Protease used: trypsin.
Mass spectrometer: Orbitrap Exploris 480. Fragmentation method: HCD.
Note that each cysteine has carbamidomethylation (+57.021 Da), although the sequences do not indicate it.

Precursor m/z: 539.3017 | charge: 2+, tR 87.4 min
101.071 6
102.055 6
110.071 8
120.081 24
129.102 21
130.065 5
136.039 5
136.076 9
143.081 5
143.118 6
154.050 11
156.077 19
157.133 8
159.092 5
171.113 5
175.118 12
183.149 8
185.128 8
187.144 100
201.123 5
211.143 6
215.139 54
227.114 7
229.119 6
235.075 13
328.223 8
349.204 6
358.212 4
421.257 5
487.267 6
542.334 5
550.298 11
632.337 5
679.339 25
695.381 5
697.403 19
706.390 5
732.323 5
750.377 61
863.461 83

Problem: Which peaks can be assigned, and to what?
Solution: 102.055: imm E, 120.081: imm F, 157.133: internal LA-CO, 175.118: y1, 185.128: internal LA, 187.144: a2, 215.139: b2, 328.223: b3, 421.257: y3, 550.298: y4, 679.339: y5, 750.377: y6, 863.461: y7

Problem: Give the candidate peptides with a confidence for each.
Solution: TLLAEEFVR - very high